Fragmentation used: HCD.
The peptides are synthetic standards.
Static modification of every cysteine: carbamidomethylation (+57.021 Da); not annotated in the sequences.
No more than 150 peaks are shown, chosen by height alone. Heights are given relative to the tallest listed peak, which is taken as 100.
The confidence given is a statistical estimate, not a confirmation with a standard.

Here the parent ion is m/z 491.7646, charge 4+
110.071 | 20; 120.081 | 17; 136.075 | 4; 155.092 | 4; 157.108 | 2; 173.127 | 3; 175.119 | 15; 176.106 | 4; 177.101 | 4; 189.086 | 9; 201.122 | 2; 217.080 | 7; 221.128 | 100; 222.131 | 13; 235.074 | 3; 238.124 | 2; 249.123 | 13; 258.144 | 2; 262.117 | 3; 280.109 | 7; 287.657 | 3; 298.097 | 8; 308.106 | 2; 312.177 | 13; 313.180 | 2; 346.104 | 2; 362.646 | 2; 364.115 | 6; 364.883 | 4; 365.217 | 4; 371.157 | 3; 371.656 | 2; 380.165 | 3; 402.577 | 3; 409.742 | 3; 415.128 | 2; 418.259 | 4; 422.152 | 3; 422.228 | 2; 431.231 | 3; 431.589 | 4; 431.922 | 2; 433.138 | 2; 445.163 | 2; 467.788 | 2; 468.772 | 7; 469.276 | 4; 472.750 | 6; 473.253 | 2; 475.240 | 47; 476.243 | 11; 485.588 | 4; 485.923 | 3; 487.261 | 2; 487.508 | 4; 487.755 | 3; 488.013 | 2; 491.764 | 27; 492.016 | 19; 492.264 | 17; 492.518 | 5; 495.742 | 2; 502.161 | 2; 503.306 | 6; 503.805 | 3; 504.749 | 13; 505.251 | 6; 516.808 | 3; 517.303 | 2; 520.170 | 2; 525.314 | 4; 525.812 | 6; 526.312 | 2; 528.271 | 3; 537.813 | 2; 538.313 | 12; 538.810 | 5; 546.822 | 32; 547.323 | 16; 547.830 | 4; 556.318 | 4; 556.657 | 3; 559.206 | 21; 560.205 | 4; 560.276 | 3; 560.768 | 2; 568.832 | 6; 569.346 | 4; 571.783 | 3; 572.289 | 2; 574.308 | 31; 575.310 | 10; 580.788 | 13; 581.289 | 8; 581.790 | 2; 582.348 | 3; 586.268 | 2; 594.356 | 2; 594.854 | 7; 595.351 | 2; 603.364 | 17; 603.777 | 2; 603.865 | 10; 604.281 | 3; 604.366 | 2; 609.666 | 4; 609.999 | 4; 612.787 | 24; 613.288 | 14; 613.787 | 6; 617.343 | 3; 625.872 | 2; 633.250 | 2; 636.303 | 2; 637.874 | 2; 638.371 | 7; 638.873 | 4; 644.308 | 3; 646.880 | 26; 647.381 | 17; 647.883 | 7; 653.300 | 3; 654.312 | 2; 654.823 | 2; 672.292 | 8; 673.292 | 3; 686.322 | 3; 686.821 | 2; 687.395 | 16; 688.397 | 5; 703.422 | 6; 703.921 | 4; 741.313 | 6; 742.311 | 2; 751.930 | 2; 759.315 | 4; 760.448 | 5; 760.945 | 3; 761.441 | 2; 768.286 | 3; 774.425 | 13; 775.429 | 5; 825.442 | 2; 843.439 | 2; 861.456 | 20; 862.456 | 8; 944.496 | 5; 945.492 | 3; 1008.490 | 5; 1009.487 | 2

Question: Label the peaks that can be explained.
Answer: immonium H (110.071); immonium F (120.081); y1-18 (157.108); y1 (175.119); SAV internal (258.144); b4(2+) (280.109); b2 (298.097); y10(3+) (364.883); y10(3+) M+1 (365.217); b6-18(2+) (371.157); b6-18(2+) M+1 (371.656); b6(2+) (380.165); y11(3+) (402.577); y7-17(2+) (409.742); y7(2+) (418.259); CFN internal (422.152); y12(3+) (431.589); y12(3+) M+1 (431.922); b3 (445.163); y8(2+) (467.788); precursor-18(4+) (487.261); precursor-17(4+) (487.508); precursor-17(4+) M+1 (487.755); precursor(4+) (491.764); precursor(4+) M+1 (492.016); precursor(4+) M+2 (492.264); precursor(4+) M+3 (492.518); y9(2+) (503.306); y9(2+) M+1 (503.805); y10-18(2+) (537.813); y10-17(2+) (538.313); y10-17(2+) M+1 (538.810); y10(2+) (546.822); y10(2+) M+1 (547.323); y15(3+) (556.318); y15(3+) M+1 (556.657); b4 (559.206); b4 M+1 (560.205); y5 (582.348); y11-18(2+) (594.356); y11-17(2+) (594.854); y11-17(2+) M+1 (595.351); y11(2+) (603.364); y11(2+) M+1 (603.865); PRPRP internal (604.366); y16(3+) (609.666); y16(3+) M+1 (609.999); y12-18(2+) (637.874); y12-17(2+) (638.371); y12-17(2+) M+1 (638.873); y12(2+) (646.880); y12(2+) M+1 (647.381); y12(2+) M+2 (647.883); b5 (672.292); b5 M+1 (673.292); y13(2+) (703.422); y13(2+) M+1 (703.921); b6-18 (741.313); b6-18 M+1 (742.311); y14-17(2+) (751.930); b6 (759.315); y14(2+) (760.448); y14(2+) M+1 (760.945); y14(2+) M+2 (761.441)

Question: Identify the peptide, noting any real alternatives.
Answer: HCFNISISAVPRPRPGR [99%]

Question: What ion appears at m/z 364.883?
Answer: You are looking at y10(3+) at m/z 364.883, which corresponds to the last 10 residues (SAVPRPRPGR), charge 3+.